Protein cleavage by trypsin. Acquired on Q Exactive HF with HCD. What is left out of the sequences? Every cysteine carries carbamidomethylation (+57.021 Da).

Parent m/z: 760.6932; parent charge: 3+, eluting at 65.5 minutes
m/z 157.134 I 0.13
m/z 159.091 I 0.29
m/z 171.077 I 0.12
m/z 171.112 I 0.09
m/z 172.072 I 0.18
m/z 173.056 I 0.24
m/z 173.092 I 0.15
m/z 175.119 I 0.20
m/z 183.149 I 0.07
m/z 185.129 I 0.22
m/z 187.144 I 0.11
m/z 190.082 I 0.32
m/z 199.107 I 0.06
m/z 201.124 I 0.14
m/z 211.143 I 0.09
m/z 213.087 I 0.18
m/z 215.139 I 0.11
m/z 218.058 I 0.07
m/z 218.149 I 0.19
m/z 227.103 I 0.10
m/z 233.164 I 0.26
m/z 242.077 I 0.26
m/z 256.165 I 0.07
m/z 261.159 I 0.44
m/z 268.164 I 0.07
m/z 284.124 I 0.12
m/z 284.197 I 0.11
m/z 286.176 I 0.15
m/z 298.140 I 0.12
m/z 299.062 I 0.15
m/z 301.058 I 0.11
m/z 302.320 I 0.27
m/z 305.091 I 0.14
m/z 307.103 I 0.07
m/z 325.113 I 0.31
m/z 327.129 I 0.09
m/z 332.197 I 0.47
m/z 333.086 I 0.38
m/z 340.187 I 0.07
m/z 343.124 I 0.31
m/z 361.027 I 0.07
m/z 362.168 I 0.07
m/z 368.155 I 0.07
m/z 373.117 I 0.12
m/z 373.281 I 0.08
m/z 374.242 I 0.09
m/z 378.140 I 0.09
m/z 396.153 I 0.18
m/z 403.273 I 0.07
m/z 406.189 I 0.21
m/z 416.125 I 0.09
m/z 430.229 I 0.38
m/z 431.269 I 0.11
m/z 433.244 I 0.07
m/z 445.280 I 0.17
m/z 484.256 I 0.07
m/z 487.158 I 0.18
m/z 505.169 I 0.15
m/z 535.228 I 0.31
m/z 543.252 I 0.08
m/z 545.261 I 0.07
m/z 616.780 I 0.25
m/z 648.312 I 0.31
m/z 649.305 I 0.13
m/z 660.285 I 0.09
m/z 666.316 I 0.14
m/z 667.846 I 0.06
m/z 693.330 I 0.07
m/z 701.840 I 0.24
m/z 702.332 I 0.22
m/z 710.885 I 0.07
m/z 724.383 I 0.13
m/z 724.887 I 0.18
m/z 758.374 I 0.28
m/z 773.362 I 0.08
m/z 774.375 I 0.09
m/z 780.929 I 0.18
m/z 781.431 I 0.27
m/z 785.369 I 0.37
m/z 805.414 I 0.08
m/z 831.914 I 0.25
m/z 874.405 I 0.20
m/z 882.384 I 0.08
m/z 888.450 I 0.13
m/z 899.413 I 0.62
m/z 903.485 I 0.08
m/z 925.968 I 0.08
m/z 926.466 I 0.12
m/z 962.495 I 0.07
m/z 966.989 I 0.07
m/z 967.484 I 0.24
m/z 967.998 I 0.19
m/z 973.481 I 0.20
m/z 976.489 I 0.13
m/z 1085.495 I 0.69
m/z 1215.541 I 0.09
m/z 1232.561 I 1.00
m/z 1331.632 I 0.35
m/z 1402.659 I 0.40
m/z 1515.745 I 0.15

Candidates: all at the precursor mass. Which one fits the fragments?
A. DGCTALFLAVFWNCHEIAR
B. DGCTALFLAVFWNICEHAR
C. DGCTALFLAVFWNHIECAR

Candidate C.

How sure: 99%
Labelled peaks:
157.13,internal AL-CO
159.09,imm W
171.11,internal AV
173.06,b2
173.09,internal TA
175.12,y1
185.13,internal AL
218.06,internal GC
233.16,internal LF-CO
261.16,internal LF
268.16,internal TAL-H2O
284.20,internal LAV
286.18,internal TAL
305.09,a3
332.20,internal ALF
333.09,b3
374.24,internal LFL
406.19,y3
416.13,b4-H2O
433.24,internal TALF
445.28,internal ALFL
487.16,b5-H2O
505.17,b5
535.23,y4
543.25,y8^2+
616.78,y9^2+
648.31,y5
666.32,y10^2+
693.33,y11-NH3^2+
701.84,y11^2+
758.37,y12^2+
785.37,y6
831.91,y13^2+
882.38,y7-NH3
888.45,y14^2+
899.41,y7
1085.50,y8
1215.54,y9-NH3
1232.56,y9
1331.63,y10
1402.66,y11
1515.75,y12
Likely interfering peptide: RYPERYEGIIGILCETIVTLDDPDAK [z=4] - y2 218.15, y4 430.23, y6 660.29, y7 773.36, y9 973.48